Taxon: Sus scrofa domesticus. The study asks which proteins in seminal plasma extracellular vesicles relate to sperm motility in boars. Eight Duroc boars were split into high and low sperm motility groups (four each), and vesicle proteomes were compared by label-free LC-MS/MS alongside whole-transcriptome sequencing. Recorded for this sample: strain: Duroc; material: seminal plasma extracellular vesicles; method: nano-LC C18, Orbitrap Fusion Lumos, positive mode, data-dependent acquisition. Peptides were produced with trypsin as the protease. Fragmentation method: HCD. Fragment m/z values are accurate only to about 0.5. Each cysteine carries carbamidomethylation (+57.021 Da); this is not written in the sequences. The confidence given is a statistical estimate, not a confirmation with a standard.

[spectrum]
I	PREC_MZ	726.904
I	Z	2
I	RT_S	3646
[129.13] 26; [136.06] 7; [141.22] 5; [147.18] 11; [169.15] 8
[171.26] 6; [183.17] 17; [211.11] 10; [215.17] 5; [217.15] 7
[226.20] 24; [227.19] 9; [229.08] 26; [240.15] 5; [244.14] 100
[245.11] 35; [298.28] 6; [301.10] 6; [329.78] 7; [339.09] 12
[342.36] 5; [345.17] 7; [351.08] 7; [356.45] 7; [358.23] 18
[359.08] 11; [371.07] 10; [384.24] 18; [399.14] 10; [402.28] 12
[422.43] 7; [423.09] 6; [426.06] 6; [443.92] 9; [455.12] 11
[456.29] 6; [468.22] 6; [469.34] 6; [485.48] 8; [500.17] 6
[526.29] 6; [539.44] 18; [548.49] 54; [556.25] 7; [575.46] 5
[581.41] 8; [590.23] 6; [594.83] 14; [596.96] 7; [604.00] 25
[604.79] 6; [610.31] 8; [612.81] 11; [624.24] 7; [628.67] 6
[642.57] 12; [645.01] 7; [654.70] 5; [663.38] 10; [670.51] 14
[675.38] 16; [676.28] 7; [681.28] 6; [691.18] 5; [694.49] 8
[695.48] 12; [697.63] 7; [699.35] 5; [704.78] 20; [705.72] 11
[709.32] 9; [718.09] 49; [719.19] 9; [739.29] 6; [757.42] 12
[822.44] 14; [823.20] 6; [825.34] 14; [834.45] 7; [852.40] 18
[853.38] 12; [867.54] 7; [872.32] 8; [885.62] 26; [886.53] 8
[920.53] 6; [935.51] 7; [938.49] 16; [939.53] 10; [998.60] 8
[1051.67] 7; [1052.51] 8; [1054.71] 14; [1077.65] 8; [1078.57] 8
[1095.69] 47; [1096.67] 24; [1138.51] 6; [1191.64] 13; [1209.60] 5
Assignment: (ac)-ADEPIKEILGTPK
Estimated confidence: 99%
Runners-up: none close
Modifications: acetylation on the N-terminus
Elemental formula: C65H109N15O22
Monoisotopic mass: 1451.7872 Da
Intensity explained: 49%
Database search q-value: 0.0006
Protein: Transmembrane protein 100 (TMEM100, A0A8D0VUB3)
Species: Sus scrofa
Observed mass: 1451.793 Da
Residues the ladder does not order: none
Peak annotations:
| m/z | ion |
|---|---|
| 147.18 | y1 |
| 244.14 | y2 |
| 345.17 | y3 |
| 402.28 | y4 |
| 757.42 | y7 |
| 885.62 | y8 |
| 998.60 | y9 |
| 1095.69 | y10 |
| 548.49 | y10 2+ |
| 612.81 | y11 2+ |
| 670.51 | y12 2+ |
| 229.08 | b2 |
| 358.23 | b3 |
| 455.12 | b4 |
| 825.34 | b7 |
| 938.49 | b8 |
| 1051.67 | b9 |
| 1209.60 | b11 |
| 129.13 | y1-H2O |
| 226.20 | y2-H2O |
| 384.24 | y4-H2O |
| 610.31 | y6-H2O |
| 867.54 | y8-H2O |
| 1077.65 | y10-H2O |
| 211.11 | b2-H2O |
| 920.53 | b8-H2O |
| 1191.64 | b11-H2O |
| 718.09 | p-H2O 2+ |
| 886.53 | y8 isotope |
| 939.53 | b8 isotope |
| 1096.67 | y10 isotope |